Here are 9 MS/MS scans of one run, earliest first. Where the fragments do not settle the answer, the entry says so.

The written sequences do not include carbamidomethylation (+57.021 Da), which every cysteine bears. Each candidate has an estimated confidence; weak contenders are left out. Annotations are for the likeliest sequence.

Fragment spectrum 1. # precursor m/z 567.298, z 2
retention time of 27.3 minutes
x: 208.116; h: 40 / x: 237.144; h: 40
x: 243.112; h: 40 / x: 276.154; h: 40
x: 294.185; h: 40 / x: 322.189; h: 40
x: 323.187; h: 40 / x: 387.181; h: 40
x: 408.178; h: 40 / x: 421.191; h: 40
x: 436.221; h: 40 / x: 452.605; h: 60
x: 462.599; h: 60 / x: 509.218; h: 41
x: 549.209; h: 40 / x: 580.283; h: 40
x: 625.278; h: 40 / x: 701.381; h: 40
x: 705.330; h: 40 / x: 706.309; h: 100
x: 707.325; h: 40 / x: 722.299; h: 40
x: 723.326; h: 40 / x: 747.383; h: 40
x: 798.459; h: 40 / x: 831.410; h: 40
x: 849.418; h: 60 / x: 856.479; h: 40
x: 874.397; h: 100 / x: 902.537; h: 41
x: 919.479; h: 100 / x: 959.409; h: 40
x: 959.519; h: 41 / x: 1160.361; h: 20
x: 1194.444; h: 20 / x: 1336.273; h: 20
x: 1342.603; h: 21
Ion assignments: no assignments
Peptide matches: unidentified

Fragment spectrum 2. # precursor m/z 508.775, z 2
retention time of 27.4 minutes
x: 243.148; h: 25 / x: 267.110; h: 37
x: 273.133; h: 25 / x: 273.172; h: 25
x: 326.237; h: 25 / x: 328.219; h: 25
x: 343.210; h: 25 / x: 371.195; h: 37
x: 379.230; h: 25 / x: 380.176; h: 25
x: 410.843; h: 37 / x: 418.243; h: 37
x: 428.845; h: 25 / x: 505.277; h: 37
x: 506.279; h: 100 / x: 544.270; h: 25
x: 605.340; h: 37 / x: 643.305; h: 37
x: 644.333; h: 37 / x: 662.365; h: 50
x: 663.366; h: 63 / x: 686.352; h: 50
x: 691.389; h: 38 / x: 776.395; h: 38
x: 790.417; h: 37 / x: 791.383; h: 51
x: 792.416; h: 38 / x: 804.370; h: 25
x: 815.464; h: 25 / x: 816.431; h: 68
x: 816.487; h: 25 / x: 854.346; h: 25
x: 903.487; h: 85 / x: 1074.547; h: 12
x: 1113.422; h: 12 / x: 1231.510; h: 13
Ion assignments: no assignments
Peptide matches: unknown

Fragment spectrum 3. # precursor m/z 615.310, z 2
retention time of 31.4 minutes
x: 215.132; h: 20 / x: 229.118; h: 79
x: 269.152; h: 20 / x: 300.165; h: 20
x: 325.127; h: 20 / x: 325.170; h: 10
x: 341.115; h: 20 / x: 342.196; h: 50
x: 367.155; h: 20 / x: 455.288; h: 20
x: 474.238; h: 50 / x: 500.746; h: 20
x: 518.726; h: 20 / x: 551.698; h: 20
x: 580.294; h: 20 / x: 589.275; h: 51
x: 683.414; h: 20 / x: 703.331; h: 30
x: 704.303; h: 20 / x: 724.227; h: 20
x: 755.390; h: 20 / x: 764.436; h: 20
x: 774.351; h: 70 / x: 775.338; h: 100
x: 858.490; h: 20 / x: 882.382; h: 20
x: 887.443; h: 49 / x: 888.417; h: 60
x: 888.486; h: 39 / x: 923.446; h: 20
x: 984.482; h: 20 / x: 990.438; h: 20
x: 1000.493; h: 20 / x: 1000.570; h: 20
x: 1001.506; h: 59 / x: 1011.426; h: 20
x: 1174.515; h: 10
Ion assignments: no assignments
Peptide matches: not identified

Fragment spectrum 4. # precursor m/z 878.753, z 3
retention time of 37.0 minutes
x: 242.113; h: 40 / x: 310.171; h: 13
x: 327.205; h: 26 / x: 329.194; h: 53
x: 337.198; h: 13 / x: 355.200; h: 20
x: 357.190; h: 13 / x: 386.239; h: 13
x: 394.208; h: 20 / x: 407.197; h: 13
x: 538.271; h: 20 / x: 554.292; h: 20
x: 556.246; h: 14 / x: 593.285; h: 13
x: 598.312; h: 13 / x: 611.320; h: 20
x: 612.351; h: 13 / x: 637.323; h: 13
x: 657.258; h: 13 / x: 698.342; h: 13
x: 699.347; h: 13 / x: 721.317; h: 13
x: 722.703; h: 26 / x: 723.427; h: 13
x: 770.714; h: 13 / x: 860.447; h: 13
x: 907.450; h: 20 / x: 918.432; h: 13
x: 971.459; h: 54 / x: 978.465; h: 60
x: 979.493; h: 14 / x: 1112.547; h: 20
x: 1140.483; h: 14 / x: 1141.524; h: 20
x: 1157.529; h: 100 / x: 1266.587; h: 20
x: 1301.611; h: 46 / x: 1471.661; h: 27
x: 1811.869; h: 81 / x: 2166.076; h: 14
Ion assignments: no assignments
Peptide matches: no reliable match

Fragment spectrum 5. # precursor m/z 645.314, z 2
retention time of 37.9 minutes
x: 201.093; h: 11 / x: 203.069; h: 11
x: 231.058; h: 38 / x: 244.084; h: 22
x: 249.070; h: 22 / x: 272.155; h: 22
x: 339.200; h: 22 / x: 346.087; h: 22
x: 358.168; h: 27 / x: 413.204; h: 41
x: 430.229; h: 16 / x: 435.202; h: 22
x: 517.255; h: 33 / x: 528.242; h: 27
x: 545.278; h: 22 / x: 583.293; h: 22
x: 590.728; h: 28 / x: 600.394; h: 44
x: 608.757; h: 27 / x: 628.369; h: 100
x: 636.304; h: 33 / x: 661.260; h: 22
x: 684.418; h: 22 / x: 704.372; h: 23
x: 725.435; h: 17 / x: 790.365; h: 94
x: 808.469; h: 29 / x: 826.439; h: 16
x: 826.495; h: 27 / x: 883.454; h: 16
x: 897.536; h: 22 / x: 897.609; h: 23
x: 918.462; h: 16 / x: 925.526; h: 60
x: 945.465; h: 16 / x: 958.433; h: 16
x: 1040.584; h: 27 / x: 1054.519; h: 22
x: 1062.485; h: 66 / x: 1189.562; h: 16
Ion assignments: no assignments
Peptide matches: unidentified

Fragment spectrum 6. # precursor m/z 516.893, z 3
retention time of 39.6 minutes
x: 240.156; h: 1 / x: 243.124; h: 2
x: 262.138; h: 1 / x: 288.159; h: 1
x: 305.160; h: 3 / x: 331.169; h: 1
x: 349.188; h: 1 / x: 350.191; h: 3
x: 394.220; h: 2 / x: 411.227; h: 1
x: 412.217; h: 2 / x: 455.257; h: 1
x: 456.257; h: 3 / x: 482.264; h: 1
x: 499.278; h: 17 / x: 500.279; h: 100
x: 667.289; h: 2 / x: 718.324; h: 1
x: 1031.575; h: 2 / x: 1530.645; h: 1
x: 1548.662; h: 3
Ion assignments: no assignments
Peptide matches: unassigned

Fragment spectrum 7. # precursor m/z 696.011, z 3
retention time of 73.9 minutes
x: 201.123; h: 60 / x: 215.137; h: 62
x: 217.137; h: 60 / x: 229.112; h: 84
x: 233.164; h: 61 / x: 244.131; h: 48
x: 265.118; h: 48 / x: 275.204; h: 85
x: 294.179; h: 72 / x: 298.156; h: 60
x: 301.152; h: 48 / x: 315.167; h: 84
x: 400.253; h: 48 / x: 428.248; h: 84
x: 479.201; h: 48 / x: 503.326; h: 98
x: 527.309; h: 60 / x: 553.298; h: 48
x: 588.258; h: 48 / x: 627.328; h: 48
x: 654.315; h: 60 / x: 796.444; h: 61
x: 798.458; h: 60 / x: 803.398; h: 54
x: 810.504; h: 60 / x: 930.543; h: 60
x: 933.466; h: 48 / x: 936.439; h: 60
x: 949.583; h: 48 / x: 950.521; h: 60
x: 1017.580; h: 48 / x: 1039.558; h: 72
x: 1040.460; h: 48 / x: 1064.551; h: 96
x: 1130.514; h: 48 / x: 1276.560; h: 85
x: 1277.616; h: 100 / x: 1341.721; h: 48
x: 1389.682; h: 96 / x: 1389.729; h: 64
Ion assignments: no assignments
Peptide matches: unidentified

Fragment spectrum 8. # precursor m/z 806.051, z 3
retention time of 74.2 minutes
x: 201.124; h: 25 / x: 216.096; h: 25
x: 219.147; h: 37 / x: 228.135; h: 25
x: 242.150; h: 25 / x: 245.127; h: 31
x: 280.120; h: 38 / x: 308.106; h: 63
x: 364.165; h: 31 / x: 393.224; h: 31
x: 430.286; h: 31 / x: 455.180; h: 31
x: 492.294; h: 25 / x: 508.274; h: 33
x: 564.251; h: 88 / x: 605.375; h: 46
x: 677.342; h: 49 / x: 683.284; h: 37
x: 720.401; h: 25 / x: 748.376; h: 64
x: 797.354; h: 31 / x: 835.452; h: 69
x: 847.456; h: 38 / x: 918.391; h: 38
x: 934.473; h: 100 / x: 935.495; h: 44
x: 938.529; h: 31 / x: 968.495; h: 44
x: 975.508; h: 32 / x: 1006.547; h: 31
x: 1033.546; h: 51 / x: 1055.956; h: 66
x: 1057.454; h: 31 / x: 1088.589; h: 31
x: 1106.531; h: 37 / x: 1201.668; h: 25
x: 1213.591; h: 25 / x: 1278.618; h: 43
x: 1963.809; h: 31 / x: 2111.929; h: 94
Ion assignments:
ion	m/z
int(AIG)	242.150
y10-H2O++	508.274
y5	564.251
y6	677.342
y7	748.376
y8	847.456
y9	934.473
y10	1033.546
y12	1278.618
Peptide matches:
- FIECFIAEQNMVSVAIGCATR, probable
Theoretical neutral mass: 2415.1385 Da | Species: Oncorhynchus mykiss

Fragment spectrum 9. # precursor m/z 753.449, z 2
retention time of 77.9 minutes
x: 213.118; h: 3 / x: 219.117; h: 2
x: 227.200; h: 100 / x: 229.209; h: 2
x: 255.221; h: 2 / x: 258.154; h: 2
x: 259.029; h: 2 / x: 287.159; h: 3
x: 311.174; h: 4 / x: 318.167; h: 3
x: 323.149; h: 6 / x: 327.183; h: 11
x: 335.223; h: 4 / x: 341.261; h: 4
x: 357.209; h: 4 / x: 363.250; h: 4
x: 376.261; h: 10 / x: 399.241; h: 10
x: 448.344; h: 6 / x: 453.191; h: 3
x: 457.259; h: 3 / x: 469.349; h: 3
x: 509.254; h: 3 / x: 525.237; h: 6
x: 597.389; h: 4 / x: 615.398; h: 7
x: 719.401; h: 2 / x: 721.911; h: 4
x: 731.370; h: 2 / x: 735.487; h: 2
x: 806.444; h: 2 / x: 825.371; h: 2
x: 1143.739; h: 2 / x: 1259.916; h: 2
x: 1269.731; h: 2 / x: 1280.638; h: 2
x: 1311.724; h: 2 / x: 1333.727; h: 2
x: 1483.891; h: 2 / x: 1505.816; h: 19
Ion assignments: no assignments
Peptide matches: no reliable match

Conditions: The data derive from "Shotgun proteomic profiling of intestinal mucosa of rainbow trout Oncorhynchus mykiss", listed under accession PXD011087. This sample is of Oncorhynchus mykiss origin. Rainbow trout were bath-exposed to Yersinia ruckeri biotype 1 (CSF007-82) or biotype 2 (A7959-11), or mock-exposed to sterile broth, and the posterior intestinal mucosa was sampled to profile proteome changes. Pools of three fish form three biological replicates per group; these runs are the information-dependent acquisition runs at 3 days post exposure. Sample conditions: material: posterior intestinal mucosa; treatment: mock exposure (sterile tryptic soya broth); time: 3 days post exposure; extract: FASP tryptic digest. The peptides come from proteins digested with trypsin. The spectra were recorded on TripleTOF 5600.